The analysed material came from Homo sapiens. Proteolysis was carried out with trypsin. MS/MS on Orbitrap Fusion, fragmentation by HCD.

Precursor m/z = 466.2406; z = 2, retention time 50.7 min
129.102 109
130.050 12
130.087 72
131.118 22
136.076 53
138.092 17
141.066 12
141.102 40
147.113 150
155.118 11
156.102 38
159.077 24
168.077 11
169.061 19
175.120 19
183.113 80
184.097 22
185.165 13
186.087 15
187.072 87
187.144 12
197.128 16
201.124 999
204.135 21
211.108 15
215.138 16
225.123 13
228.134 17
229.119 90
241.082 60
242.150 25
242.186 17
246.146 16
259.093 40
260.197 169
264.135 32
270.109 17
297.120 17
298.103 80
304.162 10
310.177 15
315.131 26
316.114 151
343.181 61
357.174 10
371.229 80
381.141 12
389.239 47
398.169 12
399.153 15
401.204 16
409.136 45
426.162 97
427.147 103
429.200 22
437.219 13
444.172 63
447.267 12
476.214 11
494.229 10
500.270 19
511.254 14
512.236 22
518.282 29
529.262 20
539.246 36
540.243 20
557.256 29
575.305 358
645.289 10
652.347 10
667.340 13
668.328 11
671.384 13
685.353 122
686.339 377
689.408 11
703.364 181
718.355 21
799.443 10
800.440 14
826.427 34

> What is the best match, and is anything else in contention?
DLQGEEIK (prob. 0.99)

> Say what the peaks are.
y1: 147.113
y2: 260.197
y3: 389.239
y4: 518.282
y5: 575.305
y6: 703.364
b2: 229.119
b3: 357.174
y1-H2O: 129.102
y1-NH3: 130.087
y2-H2O: 242.186
y3-H2O: 371.229
y4-H2O: 500.270
y6-H2O: 685.353
y6-NH3: 686.339
y6-H2O++: 343.181
b2-H2O: 211.108
a2: 201.124
internal-GE-CO: 159.077
internal-GE-H2O: 169.061
internal-QG: 186.087
internal-GE: 187.072
internal-EE-H2O: 241.082
internal-LQ: 242.150
internal-EE: 259.093
internal-QGE-H2O: 297.120
internal-GEE-H2O: 298.103
internal-QGE: 315.131
internal-GEE: 316.114
internal-GEEI: 429.200
internal-QGEE: 444.172

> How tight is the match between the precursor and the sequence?
The expected m/z is 466.2402, making the error +0.9 ppm.

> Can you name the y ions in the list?
y1, y2, y3, y4, y5 and y6.

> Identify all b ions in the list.
b2 and b3.

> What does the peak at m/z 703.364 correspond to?
That peak, m/z 703.364, is y6: the last 6 residues (QGEEIK), charge 1+.